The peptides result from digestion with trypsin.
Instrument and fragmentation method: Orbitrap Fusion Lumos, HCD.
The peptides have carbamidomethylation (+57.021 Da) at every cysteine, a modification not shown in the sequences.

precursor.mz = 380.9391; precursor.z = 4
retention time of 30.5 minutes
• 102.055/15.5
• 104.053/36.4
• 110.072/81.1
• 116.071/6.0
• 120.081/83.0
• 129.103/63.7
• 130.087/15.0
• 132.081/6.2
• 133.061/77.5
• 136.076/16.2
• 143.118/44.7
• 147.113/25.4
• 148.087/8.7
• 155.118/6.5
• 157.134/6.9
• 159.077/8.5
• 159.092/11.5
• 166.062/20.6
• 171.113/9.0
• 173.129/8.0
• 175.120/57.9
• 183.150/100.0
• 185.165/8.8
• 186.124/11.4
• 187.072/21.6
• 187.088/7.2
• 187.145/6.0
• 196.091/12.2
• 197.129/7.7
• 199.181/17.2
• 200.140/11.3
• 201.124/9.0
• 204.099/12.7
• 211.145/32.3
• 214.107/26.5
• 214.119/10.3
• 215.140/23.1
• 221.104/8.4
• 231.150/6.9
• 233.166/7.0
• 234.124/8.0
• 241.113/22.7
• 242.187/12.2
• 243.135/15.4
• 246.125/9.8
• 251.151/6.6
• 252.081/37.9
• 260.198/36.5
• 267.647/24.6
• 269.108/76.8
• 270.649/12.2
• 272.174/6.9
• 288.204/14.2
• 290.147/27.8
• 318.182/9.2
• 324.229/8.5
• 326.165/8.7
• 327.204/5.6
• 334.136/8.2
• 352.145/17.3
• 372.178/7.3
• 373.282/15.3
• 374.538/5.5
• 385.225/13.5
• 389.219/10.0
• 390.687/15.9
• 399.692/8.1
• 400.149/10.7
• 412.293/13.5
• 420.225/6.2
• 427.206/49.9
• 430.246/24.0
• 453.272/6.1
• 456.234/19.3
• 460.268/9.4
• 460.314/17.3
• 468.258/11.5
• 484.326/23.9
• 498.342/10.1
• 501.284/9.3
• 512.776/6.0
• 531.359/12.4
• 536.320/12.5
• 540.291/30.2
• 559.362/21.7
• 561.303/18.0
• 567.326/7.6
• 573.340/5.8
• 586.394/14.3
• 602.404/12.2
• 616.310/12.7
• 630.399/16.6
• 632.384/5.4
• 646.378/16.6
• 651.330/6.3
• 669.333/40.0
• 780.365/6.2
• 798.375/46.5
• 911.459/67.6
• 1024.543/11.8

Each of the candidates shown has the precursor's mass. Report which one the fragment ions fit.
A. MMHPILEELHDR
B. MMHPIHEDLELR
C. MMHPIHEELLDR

A - MMHPILEELHDR. Compare the matched b and y ions: 18 for A, 10 for B and 11 for C.

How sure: firm
Matched peaks: 110.072 immonium H, 911.459 y7, 175.120 y1, 427.206 y3, 798.375 y6, 669.333 y5, 104.053 immonium M, 540.291 y4, 290.147 y2, 214.107 y3 2+, 456.234 y7 2+, 561.303 y9 2+, 390.687 y6-H2O 2+, 102.055 immonium E, 616.310 b10 2+, 270.649 y4 2+, 1024.543 y8, 400.149 b3, 326.165 y5-H2O 2+, 324.229 int. PIL, 399.692 y6 2+, 372.178 int. LEE, 780.365 y6-H2O, 420.225 y10 3+, 453.272 int. PILE, 512.776 y8 2+, 374.538 y9 3+